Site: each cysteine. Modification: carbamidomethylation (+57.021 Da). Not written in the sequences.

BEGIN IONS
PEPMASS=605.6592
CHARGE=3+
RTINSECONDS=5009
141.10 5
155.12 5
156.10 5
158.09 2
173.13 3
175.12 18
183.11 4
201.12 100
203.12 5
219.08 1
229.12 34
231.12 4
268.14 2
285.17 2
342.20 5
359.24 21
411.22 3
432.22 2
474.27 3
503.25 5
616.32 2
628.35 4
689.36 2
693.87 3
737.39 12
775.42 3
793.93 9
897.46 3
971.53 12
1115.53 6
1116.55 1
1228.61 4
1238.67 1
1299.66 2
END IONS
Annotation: {"175.12": "y1 +R", "359.24": "y3 +AL", "474.27": "y4 +D", "775.42": "y7 +AVM", "971.53": "y9 +PV", "628.35": "y12++ +GAR", "693.87": "y13++ +M", "737.39": "y14++ +S", "793.93": "y15++ +I", "229.12": "b2 +DI", "342.20": "b3 +I", "158.09": "y1-NH3", "1238.67": "y12-NH3", "411.22": "b4-H2O", "201.12": "a2", "203.12": "internal VM-CO", "219.08": "internal SM", "231.12": "internal VM", "285.17": "internal GAR"}
Candidate: DIISMGARPVAVMDALR (0.99)
Mods: none | Explained intensity: 82% | Cleavages seen: 9 of 16 | Source protein: Phosphoribosylformylglycinamidine synthase subunit PurL (purL, A0AAJ5VBL7) | Neutral mass: 1813.956 Da | Residues the ladder does not order: D1-I2, G6-R8, P9-V10, A11-M13, A15-L16

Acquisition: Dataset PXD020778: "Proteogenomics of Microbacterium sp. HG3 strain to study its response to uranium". organism=Microbacterium sp. Recorded for this sample: strain: HG3. Cleaved with trypsin. The measurements were made on Q Exactive HF.